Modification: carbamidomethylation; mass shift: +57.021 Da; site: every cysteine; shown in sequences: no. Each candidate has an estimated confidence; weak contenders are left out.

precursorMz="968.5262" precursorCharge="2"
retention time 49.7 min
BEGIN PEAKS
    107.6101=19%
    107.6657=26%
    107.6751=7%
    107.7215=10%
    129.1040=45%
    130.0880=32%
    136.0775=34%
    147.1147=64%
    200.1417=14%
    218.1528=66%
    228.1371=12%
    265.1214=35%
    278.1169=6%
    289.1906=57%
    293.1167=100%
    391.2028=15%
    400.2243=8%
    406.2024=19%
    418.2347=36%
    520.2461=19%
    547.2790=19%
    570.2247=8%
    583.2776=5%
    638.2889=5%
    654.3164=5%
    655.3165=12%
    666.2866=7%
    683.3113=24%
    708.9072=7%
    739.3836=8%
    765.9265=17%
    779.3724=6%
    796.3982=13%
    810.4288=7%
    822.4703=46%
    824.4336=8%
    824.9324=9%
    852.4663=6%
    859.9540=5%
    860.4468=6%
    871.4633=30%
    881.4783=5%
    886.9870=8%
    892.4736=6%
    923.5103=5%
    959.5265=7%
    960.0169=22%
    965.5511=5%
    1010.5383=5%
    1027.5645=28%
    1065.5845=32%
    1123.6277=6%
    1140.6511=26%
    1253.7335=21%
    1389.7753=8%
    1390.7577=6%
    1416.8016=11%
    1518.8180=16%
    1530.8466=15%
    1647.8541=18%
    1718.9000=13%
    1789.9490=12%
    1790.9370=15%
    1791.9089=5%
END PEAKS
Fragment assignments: y1 +K at 147.1147; y2 +A at 218.1528; y3 +A at 289.1906; y4 +E at 418.2347; y5 +E at 547.2790; y8 +PNI at 871.4633; y9 +R at 1027.5645; y10 +I at 1140.6511; y11 +I at 1253.7335; y12 +Y at 1416.8016; y12^2 at 708.9072; y13 +N at 1530.8466; y13^2 at 765.9265; y14^2 +I at 822.4703; y15^2 +E at 886.9870; b2 +YE at 293.1167; b3 +I at 406.2024; b4 +N at 520.2461; b5 +Y at 683.3113; b6 +I at 796.3982; b8 +IR at 1065.5845; b11 +PNI at 1389.7753; b12 +E at 1518.8180; b13 +E at 1647.8541; b13^2 at 824.4336; b14 +A at 1718.9000; b14^2 at 859.9540; b15 +A at 1789.9490; y1-H2O at 129.1040; y1-NH3 at 130.0880; y2-H2O at 200.1417; y4-H2O at 400.2243; y9-NH3 at 1010.5383; y10-NH3 at 1123.6277; b5-NH3 at 666.2866; b6-NH3 at 779.3724; a2 at 265.1214; a5 at 655.3165; prec-H2O^2 at 959.5265; prec-NH3^2 at 960.0169; internal IN at 228.1371; internal NY at 278.1169; internal INY at 391.2028; internal PNIEE at 583.2776; internal PNIEEA at 654.3164; imm Y at 136.0775; b13^2 isotope at 824.9324; b15 isotope at 1790.9370
Matches:
1. YEINYIIRPNIEEAAK, 99%
Mods: none
Elemental formula: C88H138N22O27
Backbone bonds with an ion: 13 of 15
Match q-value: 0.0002
From protein: Small ribosomal subunit protein bS6 (rpsF, A0AAW9K7K6)
Protein positions: 7-22
Protein's organism: Carnobacterium maltaromaticum
Neutral mass: 1935.038 Da
Order not fixed by the main ion series: P9-I11

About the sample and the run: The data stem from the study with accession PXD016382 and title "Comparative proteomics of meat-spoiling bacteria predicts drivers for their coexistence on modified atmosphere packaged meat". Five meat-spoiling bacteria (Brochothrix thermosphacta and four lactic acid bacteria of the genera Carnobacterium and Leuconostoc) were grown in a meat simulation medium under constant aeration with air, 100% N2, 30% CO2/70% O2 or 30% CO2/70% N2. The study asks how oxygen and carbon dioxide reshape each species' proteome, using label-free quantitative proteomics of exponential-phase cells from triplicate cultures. The sample: material: bacterial cells; medium: meat simulation medium; time: exponential growth phase. Digestion enzyme: trypsin. Data were collected with HCD fragmentation on Q Exactive HF-X.